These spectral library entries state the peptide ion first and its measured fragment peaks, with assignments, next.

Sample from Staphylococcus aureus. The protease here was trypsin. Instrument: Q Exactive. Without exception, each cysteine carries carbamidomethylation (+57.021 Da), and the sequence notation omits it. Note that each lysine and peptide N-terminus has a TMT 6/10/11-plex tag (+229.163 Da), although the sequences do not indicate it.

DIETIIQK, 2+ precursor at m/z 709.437
[230.170,100%] = tag ion,
[345.197,53%] = b1,
[376.275,50%] = y1,
[688.369,34%] = b4,
[587.324,31%] = b3,
[504.334,30%] = y2,
[1260.745,30%],
[110.072,29%],
[617.417,28%] = y3,
[801.454,27%] = b5,
[175.119,25%],
[248.180,25%],
[914.539,16%] = b6,
[136.076,16%],
[1074.679,16%],
[120.081,15%],
[458.281,14%] = b2,
[1043.598,13%],
[831.551,12%] = y5,
[273.212,12%],
[1400.862,11%],
[1189.711,10%],
[435.271,10%],
[589.268,10%],
[176.160,10%],
[773.463,9%] = a5,
[960.593,9%] = y6,
[430.287,9%] = a2,
[333.187,8%],
[730.502,8%] = y4,
[783.445,8%] = b5-H2O,
[1073.680,8%] = y7,
[670.360,8%] = b4-H2O,
[461.251,7%],
[565.201,7%],
[329.238,7%],
[188.160,6%],
[288.203,6%],
[173.150,6%],
[487.306,6%] = y2-NH3,
[132.141,6%],
[644.344,6%],
[702.357,5%],
[186.153,5%],
[1042.602,5%] = b7,
[547.190,5%],
[102.055,5%] = E immonium,
[815.442,5%],
[421.724,5%],
[559.328,5%] = a3,
[112.087,5%],
[158.092,5%],
[359.212,5%],
[660.379,5%] = a4,
[601.360,5%],
[115.087,5%],
[1243.715,5%],
[1007.514,5%],
[513.336,4%],
[313.155,4%],
[1364.782,4%],
[247.197,4%],
[101.071,4%] = Q immonium,
[473.254,4%]
How sure: very high, 99%

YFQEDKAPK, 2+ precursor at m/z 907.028
[230.170,100%] = tag ion,
[473.328,78%] = y2,
[901.623,66%] = y4,
[1655.923,51%],
[912.429,38%] = b5,
[393.233,31%] = b1,
[1269.688,22%] = b6,
[544.366,17%] = y3,
[365.239,16%] = a1,
[1796.039,16%],
[1340.725,15%] = b7,
[540.302,15%] = b2,
[1584.886,15%],
[376.276,13%] = y1,
[668.361,12%] = b3,
[711.415,11%],
[1016.650,11%] = y5,
[1638.901,10%],
[797.403,9%] = b4,
[1183.601,9%],
[1312.730,8%] = a7,
[1145.693,7%] = y6,
[173.150,7%],
[1420.820,7%] = y8,
[1654.921,7%],
[155.126,7%],
[744.498,7%],
[429.302,6%] = int KA,
[1273.750,6%] = y7,
[512.307,6%] = a2,
[1456.790,5%],
[188.160,5%],
[710.915,5%] = y8++,
[1241.693,5%] = a6,
[1583.887,5%],
[175.156,5%],
[640.365,4%] = a3,
[330.270,4%],
[1111.563,4%],
[769.407,4%] = a4,
[313.244,3%],
[186.153,3%],
[132.141,3%],
[1637.903,3%],
[743.498,3%],
[929.458,3%],
[1182.597,3%],
[948.500,3%],
[1455.797,3%],
[792.948,3%],
[719.894,2%],
[884.528,2%],
[728.400,2%],
[1155.602,2%],
[877.459,2%],
[1499.790,2%],
[898.021,2%] = precursor-H2O++,
[840.443,2%],
[248.181,2%],
[1263.698,2%],
[100.100,2%],
[1497.802,2%],
[557.329,2%],
[1505.816,2%]
How sure: very high, 99%

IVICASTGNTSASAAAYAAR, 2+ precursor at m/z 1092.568
[230.170,100%] = tag ion,
[442.323,69%] = b2,
[343.254,64%] = b1,
[1630.733,34%],
[315.259,33%] = a1,
[1842.884,31%],
[555.407,30%] = b3,
[1743.818,28%],
[376.276,22%],
[715.438,18%] = b4,
[175.119,18%] = y1,
[675.424,16%],
[1629.729,15%] = y17,
[2027.077,14%],
[2027.997,14%],
[1398.658,13%] = y15,
[786.474,12%] = b5,
[1210.582,11%] = y13,
[1742.814,11%] = y18,
[1469.702,10%] = y16,
[329.239,10%],
[2026.132,10%],
[489.361,10%],
[1508.829,10%],
[414.328,9%] = a2,
[2030.069,9%],
[1841.882,9%] = y19,
[2029.113,9%],
[1856.003,8%],
[873.504,8%] = b6,
[2031.001,8%],
[527.413,7%] = a3,
[176.160,7%],
[1084.559,7%],
[1311.627,7%] = y14,
[1694.888,7%],
[1955.955,7%],
[948.592,6%],
[2166.246,6%],
[1246.666,6%] = b10,
[938.472,6%] = y10,
[1507.826,6%],
[687.444,5%] = a4,
[188.160,5%],
[551.293,5%] = y5,
[173.150,5%],
[301.244,5%],
[1071.044,5%],
[622.330,4%] = y6,
[121.455,4%],
[974.556,4%] = b7,
[1234.657,4%],
[480.255,4%] = y4,
[132.142,4%],
[1039.516,4%] = y11,
[956.541,4%] = b7-H2O,
[1145.612,4%] = b9,
[851.440,3%] = y9,
[476.307,3%],
[2010.035,3%],
[624.429,3%],
[1955.059,3%],
[1350.688,3%],
[317.193,3%] = y3
How sure: very high, 99%